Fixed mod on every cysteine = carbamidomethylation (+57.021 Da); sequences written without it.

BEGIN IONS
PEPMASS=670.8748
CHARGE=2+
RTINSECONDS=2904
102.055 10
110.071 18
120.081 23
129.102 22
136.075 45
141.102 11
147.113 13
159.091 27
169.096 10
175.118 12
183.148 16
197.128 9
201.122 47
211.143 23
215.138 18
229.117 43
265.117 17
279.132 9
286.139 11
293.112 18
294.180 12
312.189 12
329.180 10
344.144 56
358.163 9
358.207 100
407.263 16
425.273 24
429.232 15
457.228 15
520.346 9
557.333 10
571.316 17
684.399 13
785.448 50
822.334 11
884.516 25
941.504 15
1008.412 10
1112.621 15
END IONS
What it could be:
1. VEDLVTINVPGGK [0.99]
Calculated monoisotopic mass: 1339.7347 Da
Mass error: +0.2 ppm
Matched intensity: 57%
Bond coverage: 8 of 12
Protein match: Malate synthase (LOC116307235, A0A6P8J861)
Measured neutral mass: 1339.735 Da
Assignments:
102.055: imm(E)
129.102: y1-H2O
147.113: y1
197.128: internal VP
201.122: a2
215.138: internal TI
229.117: b2
329.180: internal TIN
344.144: b3
358.207: y4
429.232: a4
457.228: b4
571.316: y6
684.399: y7
785.448: y8
884.516: y9
1112.621: y11

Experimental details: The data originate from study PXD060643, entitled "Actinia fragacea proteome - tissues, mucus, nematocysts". Taxonomy: Actinia fragacea. The sample: extract: SDT buffer protein extract, trypsin digest. The sample was digested using trypsin. For these measurements the instrument was Q Exactive HF and fragmentation was done by HCD.